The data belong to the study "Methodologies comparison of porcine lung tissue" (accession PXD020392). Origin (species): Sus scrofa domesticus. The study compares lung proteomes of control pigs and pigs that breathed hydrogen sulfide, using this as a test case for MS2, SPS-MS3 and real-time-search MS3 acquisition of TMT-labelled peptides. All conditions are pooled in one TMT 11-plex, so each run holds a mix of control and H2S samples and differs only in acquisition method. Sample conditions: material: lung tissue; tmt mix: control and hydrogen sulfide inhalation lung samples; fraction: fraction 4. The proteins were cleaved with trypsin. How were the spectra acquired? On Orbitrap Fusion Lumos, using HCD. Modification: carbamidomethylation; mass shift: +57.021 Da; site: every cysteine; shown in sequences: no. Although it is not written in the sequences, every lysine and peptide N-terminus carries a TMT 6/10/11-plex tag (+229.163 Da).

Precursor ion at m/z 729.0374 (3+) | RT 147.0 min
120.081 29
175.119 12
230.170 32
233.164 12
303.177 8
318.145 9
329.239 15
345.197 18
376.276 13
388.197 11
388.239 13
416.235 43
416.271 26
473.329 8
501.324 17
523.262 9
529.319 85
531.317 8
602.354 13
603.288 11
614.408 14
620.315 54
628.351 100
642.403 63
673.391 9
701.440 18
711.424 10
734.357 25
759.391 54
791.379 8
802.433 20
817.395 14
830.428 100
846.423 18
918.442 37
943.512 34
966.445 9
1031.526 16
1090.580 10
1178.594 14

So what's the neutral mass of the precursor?
By the relation M = (m/z − 1.00728) × 3, M is 2184.090 Da.

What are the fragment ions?
120.081 [imm. F]; 175.119 [y1]; 230.170 [intact tag]; 303.177 [y3]; 318.145 [int PGY]; 329.239 [b1]; 416.271 [b2]; 523.262 [y5]; 603.288 [y6-NH3]; 620.315 [y6]; 628.351 [b4]; 734.357 [y7]; 759.391 [b5]; 802.433 [a6]; 817.395 [y8-CH4SO]; 830.428 [b6]; 918.442 [y9-CH4SO]; 943.512 [b7]; 1031.526 [y10-CH4SO]; 1090.580 [b8]; 1178.594 [y11-CH4SO]

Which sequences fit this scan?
{"VSPDMAIFITM(ox)NPGYAGR": 0.99}

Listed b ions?
b1, b2, b4, b5, b6, b7 and b8.